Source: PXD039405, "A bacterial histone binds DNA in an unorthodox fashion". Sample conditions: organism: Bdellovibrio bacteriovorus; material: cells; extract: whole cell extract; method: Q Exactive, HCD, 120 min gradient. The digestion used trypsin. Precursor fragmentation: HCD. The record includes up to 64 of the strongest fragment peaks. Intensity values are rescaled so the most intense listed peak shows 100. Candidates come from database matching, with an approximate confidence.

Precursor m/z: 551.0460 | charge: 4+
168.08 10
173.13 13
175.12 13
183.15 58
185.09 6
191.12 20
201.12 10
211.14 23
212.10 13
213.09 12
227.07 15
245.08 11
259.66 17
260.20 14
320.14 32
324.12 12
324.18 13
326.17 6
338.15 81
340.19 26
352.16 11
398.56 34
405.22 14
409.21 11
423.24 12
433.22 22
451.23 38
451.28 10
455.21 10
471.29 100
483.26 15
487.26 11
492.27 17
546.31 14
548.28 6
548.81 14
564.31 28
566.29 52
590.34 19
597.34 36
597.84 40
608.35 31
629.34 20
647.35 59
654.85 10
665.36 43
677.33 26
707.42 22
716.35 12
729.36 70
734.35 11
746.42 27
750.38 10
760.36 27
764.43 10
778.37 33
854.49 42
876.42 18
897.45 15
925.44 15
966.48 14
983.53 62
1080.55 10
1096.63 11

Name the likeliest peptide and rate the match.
{"EAHIITVEDPIEFVHPNLK": "99%"}

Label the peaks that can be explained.
260.20 is y2+ +LK, 471.29 is y4+ +PN, 608.35 is y5+ +H, 707.42 is y6+ +V, 854.49 is y7+ +F, 983.53 is y8+ +E, 492.27 is y8++, 1096.63 is y9+ +I, 548.81 is y9++, 597.34 is y10++ +P, 398.56 is y10+++, 654.85 is y11++ +D, 338.15 is b3+ +EAH, 451.23 is b4+ +I, 564.31 is b5+ +I, 665.36 is b6+ +T, 764.43 is b7+ +V, 483.26 is y8-H2O++, 320.14 is b3-H2O+, 433.22 is b4-H2O+, 546.31 is b5-H2O+, 647.35 is b6-H2O+, 324.18 is b6-H2O++, 746.42 is b7-H2O+, 423.24 is a4+, 173.13 is int. TV-CO, 183.15 is int. PI-CO, 185.09 is int. DP-CO, 201.12 is int. TV, 211.14 is int. PI, 212.10 is int. PN, 213.09 is int. DP, 227.07 is int. ED-H2O, 245.08 is int. ED, 326.17 is int. DPI, 340.19 is int. PIE, 455.21 is int. EDPI, 487.26 is int. PIEF, 597.84 is y10++ isotope

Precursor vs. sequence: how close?
m/z (calc) = 551.0455; error = +0.9 ppm.

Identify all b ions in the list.
b3, b4, b5, b6 and b7.